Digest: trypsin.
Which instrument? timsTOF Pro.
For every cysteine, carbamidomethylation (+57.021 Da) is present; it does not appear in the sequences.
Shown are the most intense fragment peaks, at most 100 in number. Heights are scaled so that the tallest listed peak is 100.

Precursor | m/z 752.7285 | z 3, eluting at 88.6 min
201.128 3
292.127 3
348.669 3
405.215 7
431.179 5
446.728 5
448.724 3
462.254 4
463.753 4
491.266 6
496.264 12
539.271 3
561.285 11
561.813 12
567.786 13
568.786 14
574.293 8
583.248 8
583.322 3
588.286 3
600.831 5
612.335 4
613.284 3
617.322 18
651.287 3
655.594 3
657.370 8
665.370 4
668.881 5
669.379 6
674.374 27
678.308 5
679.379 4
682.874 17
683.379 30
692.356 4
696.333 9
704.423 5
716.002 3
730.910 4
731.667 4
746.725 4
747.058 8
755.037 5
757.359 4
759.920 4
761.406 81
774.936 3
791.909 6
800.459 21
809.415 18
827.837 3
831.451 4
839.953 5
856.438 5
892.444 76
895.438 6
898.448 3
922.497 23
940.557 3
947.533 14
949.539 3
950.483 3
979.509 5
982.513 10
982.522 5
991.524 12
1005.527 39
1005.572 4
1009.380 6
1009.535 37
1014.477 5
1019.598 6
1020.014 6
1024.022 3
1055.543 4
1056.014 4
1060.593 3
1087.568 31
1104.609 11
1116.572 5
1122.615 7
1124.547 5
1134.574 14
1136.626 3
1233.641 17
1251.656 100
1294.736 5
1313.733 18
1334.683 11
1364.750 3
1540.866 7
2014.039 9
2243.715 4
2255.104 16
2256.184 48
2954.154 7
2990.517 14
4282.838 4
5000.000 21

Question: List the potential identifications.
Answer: DSKDHLIISIELMSIDDIAK
Certainty: 0.99

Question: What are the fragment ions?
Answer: 561.29: y5+, 674.37: y6+, 761.41: y7+, 892.44: y8+, 446.73: y8++, 1005.53: y9+, 1134.57: y10+, 567.79: y10++, 1334.68: y12+, 583.25: b5+, 292.13: b5++, 696.33: b6+, 348.67: b6++, 809.42: b7+, 405.22: b7++, 922.50: b8+, 1009.54: b9+, 1122.62: b10+, 561.81: b10++, 1251.66: b11+, 1364.75: b12+, 682.87: b12++, 791.91: b14++, 1020.01: b18++, 1055.54: b19++, 1116.57: y10-H2O+, 991.52: b9-H2O+, 496.26: b9-H2O++, 1104.61: b10-H2O+, 1233.64: b11-H2O+, 617.32: b11-H2O++, 839.95: b15-NH3++, 746.73: p-H2O+++, 747.06: p-NH3+++, 2256.18: p+, 431.18: SIDD internal

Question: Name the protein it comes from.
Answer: Uncharacterized protein (XAT740_LOCUS53396, A0A816DUB4, Adineta ricciae), residues 278 to 297 (not unique: other genes encoding it, 5).

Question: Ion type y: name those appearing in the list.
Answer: y5, y6, y7, y8, y9, y10 and y12.

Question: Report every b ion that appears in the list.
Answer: b5, b6, b7, b8, b9, b10, b11, b12, b14, b18 and b19.